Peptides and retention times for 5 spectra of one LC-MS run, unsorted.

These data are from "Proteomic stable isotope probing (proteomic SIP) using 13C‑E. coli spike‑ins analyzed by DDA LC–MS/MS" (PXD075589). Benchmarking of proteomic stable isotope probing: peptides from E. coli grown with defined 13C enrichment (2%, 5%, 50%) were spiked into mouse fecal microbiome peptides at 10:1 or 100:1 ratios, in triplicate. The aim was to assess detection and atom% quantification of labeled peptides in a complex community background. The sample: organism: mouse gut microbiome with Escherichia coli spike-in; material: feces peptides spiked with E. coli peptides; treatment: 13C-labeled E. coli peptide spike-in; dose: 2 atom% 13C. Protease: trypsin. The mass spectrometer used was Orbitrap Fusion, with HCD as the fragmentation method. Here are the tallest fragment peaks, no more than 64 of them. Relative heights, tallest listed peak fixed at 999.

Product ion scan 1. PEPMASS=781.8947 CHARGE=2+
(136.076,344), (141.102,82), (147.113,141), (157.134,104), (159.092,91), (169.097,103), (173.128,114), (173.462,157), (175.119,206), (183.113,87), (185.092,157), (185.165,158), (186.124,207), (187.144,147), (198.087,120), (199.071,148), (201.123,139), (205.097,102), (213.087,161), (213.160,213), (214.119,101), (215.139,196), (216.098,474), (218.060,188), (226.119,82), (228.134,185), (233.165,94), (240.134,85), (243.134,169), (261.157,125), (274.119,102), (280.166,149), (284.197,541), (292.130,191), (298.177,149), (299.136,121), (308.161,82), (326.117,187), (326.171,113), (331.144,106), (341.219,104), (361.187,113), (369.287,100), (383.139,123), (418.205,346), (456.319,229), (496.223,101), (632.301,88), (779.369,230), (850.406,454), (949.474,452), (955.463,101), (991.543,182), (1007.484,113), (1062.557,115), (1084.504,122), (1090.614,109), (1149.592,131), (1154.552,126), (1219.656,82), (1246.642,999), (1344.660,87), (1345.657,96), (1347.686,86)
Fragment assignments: 175.12 -> y1, 361.19 -> y3, 418.21 -> y4, 632.30 -> y6, 779.37 -> y7, 850.41 -> y8, 949.47 -> y9, 1062.56 -> y10, 1149.59 -> y11, 1246.64 -> y12, 1347.69 -> y13, 216.10 -> b2, 198.09 -> b2-H2O, 199.07 -> b2-NH3, 299.14 -> b3-H2O, 280.17 -> internal-PSI-H2O, 284.20 -> internal-IVA, 298.18 -> internal-PSI
Proposed peptides:
  NTTPSIVAFVDGGER | confident, 99%
Probable second peptide in the scan: ETIEVDGVTYPLVK [z=2] - 147.11 -> y1, 456.32 -> y4, 991.54 -> y9, 1090.61 -> y10, 1219.66 -> y11
tR = 57.9 min

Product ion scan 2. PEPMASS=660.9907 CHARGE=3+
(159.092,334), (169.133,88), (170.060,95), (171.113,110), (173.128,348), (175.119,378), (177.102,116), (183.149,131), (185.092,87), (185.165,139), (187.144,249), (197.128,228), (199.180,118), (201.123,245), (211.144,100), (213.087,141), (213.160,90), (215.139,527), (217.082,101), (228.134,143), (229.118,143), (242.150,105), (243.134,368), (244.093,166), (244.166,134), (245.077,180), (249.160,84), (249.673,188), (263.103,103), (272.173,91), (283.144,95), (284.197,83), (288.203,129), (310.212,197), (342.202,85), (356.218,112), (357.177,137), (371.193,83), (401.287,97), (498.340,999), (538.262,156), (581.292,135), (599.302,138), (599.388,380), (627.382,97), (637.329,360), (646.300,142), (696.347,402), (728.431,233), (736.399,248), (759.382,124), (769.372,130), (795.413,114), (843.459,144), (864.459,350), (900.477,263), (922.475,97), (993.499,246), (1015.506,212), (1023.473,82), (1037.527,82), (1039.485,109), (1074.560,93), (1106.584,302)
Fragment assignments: 175.12 -> y1, 288.20 -> y2, 401.29 -> y3, 498.34 -> y4, 249.67 -> y4²⁺, 599.39 -> y5, 728.43 -> y6, 843.46 -> y7, 900.48 -> y8, 1015.51 -> y9, 243.13 -> b2, 356.22 -> b3, 599.30 -> b5, 581.29 -> b5-H2O, 215.14 -> a2, 357.18 -> internal-LNE
Proposed peptides:
  ELLNEYGFDGDETPIIR | confident, 99%
tR = 66.5 min

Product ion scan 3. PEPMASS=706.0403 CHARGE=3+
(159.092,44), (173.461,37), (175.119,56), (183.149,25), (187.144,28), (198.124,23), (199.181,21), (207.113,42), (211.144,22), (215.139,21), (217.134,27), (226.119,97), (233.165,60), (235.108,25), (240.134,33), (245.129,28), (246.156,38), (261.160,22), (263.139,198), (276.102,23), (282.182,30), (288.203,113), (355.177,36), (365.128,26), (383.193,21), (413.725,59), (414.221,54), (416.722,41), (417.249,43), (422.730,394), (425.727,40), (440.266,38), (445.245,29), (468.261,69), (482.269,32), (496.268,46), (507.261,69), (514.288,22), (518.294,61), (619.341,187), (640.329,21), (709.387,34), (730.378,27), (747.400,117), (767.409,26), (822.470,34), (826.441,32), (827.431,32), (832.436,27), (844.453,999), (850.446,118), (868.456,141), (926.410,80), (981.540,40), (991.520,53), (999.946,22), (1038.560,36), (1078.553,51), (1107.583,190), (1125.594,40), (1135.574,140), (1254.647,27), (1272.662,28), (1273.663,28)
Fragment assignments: 175.12 -> y1, 288.20 -> y2, 417.25 -> y3, 518.29 -> y4, 619.34 -> y5, 747.40 -> y6, 844.45 -> y7, 422.73 -> y7²⁺, 991.52 -> y8, 496.27 -> y8²⁺, 1078.55 -> y9, 1135.57 -> y10, 211.14 -> b2, 282.18 -> b3, 468.26 -> b4, 767.41 -> b7, 868.46 -> b8, 981.54 -> b9, 1038.56 -> b10, 1125.59 -> b11, 1272.66 -> b12, 730.38 -> y6-NH3, 826.44 -> y7-H2O, 827.43 -> y7-NH3, 413.73 -> y7-H2O²⁺, 414.22 -> y7-NH3²⁺, 850.45 -> b8-H2O, 1107.58 -> b11-H2O, 1254.65 -> b12-H2O, 183.15 -> a2, 440.27 -> a4, 187.14 -> internal-TI-CO, 198.12 -> internal-PQ-CO, 207.11 -> internal-SF-CO, 215.14 -> internal-TI, 217.13 -> internal-FP-CO, 226.12 -> internal-PQ, 235.11 -> internal-SF, 245.13 -> internal-FP, 355.18 -> internal-PAW, 514.29 -> internal-PTTTI, 159.09 -> imm. W, 1273.66 -> b12 13C
Proposed peptides:
  LPAWPTTTIGSFPQTTEIR | confident, 99%
tR = 71.4 min

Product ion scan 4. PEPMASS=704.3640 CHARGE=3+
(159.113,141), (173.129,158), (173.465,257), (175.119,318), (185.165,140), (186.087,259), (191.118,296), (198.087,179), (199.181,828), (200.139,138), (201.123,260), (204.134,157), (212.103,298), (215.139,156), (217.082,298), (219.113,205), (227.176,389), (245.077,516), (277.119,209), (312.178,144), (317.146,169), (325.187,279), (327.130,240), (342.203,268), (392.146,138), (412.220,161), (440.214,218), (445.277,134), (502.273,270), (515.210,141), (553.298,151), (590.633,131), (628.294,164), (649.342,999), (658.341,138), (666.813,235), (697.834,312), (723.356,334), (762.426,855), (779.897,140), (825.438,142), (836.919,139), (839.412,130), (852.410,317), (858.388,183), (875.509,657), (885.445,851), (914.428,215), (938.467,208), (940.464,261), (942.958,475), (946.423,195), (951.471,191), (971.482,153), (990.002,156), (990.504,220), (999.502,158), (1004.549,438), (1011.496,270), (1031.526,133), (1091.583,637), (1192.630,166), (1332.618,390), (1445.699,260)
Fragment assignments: 159.11 -> y3²⁺, 445.28 -> y4, 1031.53 -> y9, 1332.62 -> y12, 666.81 -> y12²⁺, 1445.70 -> y13, 723.36 -> y13²⁺, 779.90 -> y14²⁺, 836.92 -> y15²⁺, 885.45 -> y16²⁺, 590.63 -> y16³⁺, 942.96 -> y17²⁺, 999.50 -> y18²⁺, 227.18 -> b2, 342.20 -> b3, 553.30 -> b5, 990.50 -> y18-H2O²⁺, 199.18 -> a2, 325.19 -> internal-PNI, 327.13 -> internal-DPN, 440.21 -> internal-LDPN
Proposed peptides:
  ILDPNIIGEDHYNTAQAVK | confident, 99%
tR = 43.7 min

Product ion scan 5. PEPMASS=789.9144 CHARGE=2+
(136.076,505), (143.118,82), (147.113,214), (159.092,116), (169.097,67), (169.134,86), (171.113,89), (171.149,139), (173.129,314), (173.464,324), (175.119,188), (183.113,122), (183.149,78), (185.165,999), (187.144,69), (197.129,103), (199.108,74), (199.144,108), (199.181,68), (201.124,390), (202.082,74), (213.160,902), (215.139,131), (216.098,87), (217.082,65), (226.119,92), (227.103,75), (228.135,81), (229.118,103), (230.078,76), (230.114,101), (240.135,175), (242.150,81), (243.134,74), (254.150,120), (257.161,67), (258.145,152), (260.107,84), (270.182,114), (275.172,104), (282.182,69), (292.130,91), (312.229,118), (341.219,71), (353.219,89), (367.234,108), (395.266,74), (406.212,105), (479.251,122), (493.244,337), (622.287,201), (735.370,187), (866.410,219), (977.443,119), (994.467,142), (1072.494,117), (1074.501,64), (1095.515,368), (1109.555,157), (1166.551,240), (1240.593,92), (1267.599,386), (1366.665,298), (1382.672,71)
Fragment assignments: 147.11 -> y1, 275.17 -> y2, 406.21 -> y3, 493.24 -> y4, 622.29 -> y5, 735.37 -> y6, 866.41 -> y7, 994.47 -> y8, 1095.52 -> y9, 1166.55 -> y10, 1267.60 -> y11, 1366.67 -> y12, 213.16 -> b2, 312.23 -> b3, 257.16 -> y2-H2O, 258.15 -> y2-NH3, 977.44 -> y8-NH3, 395.27 -> b4-H2O, 185.17 -> a2, 171.15 -> internal-VV-CO, 173.13 -> internal-VT-CO, 183.11 -> internal-VT-H2O, 199.14 -> internal-VV, 201.12 -> internal-VT, 215.14 -> internal-LE-CO, 217.08 -> internal-ES, 230.11 -> internal-TQ, 243.13 -> internal-LE, 260.11 -> internal-QM
Proposed peptides:
  IVVTATQMLESMQK | confident, 99%
tR = 59.0 min